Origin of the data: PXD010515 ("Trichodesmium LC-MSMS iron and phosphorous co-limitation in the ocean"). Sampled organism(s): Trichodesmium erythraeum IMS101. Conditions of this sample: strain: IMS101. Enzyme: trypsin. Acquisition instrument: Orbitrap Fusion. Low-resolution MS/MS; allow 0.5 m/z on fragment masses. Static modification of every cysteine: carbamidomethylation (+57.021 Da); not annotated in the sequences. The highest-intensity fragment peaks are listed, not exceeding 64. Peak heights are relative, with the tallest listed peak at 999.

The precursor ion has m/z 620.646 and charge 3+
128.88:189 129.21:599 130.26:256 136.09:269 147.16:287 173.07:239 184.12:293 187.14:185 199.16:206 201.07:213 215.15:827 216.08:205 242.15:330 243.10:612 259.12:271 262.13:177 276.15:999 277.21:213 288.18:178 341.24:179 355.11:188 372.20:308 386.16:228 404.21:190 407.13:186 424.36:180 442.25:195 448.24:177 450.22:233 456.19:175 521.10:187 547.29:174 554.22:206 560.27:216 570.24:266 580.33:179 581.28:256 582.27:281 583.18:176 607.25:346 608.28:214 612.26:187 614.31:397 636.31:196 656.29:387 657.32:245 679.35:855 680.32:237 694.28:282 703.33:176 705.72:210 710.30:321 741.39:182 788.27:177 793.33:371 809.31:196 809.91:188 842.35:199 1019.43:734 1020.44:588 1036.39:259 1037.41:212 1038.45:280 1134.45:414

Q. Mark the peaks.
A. 147.16 (y1), 582.27 (y4), 679.35 (y5), 793.33 (y6), 1019.43 (y8), 1134.45 (y9), 809.31 (y13^2), 243.10 (b2), 372.20 (b3), 276.15 (y2-H2O), 404.21 (y3-H2O), 580.33 (b5-H2O), 215.15 (a2), 680.32 (y5 13C), 1020.44 (y8 13C)

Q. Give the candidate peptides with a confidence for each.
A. LEEILKDPENPCQFK, confident

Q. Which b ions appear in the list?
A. b2 and b3.

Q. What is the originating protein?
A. Glutaredoxin 2 (Tery_4152, Q10X65), residues 21 to 35.

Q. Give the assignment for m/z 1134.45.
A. You are looking at y9 at m/z 1134.45, which corresponds to the last 9 residues (DPENPCQFK), charge 1+.

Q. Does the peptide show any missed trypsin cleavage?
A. The sequence shows 1: after K6.